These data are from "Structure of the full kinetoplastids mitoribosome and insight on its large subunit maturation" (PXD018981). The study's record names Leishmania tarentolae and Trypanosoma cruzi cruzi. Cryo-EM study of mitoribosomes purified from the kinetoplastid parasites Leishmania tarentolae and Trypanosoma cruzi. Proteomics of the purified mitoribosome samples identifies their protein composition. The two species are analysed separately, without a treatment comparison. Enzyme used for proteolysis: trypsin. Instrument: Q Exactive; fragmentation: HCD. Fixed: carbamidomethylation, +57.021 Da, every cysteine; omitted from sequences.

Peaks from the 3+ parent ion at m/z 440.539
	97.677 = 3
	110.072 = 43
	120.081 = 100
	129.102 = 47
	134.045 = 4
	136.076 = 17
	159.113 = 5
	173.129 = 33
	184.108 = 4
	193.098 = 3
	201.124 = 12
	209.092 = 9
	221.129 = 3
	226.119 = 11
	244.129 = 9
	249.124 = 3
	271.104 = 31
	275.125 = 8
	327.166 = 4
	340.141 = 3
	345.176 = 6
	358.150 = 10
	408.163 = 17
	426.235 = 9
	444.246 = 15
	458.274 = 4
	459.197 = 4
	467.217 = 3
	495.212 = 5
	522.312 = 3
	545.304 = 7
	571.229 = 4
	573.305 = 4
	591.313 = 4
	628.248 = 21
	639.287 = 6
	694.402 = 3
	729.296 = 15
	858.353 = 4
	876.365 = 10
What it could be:
  DKTVFTGYHHD (0.99)
Share of listed intensity explained: 80% | Cleavages seen: 9 of 10 | Protein: Uncharacterized protein (LtaPh_2830000, A0A640KL84) | Organism: Leishmania tarentolae | Stretches of unproven order: D1-K2
Peak assignments:
m/z 134.045: y1 +D
m/z 271.104: y2 +H
m/z 408.163: y3 +H
m/z 571.229: y4 +Y
m/z 628.248: y5 +G
m/z 729.296: y6 +T
m/z 876.365: y7 +F
m/z 244.129: b2 +DK
m/z 345.176: b3 +T
m/z 444.246: b4 +V
m/z 591.313: b5 +F
m/z 858.353: y7-H2O
m/z 226.119: b2-H2O
m/z 327.166: b3-H2O
m/z 426.235: b4-H2O
m/z 573.305: b5-H2O
m/z 173.129: internal TV-CO
m/z 201.124: internal TV
m/z 221.129: internal FT-CO
m/z 249.124: internal FT
m/z 275.125: internal HH
m/z 358.150: internal GYH
m/z 459.197: internal TGYH
m/z 495.212: internal GYHH
m/z 110.072: H immonium
m/z 120.081: F immonium
m/z 136.076: Y immonium